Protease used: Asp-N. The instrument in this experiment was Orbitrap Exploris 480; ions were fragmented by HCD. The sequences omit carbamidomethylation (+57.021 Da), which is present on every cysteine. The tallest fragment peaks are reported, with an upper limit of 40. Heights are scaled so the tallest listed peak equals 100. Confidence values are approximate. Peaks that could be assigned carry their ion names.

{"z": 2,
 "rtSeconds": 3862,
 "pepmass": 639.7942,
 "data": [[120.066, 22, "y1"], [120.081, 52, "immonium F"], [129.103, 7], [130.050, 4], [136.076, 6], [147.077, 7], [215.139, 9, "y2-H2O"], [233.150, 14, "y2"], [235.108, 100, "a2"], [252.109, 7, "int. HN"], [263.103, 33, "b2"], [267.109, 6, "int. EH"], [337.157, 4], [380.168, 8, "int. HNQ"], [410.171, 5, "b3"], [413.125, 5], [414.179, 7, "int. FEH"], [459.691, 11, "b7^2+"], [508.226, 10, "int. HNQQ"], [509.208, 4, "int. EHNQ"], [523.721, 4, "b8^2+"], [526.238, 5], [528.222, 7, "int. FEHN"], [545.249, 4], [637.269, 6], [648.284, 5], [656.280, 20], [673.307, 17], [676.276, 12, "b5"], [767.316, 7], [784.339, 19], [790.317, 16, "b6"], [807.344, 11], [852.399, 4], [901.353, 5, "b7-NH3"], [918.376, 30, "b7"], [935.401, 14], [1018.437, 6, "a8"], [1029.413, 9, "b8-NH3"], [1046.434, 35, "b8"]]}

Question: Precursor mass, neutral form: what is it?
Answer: The calculation (m/z − 1.00728) × 2 returns 1277.574 Da.

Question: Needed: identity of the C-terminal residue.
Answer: T, threonine.

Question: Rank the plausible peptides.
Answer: DFFEHNQQLT - high

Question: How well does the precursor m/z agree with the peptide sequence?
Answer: We calculate m/z 639.7911, so the error is +4.8 ppm.

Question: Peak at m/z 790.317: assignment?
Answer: Peak at m/z 790.317, assigned b6: the first 6 residues (DFFEHN), charge 1+.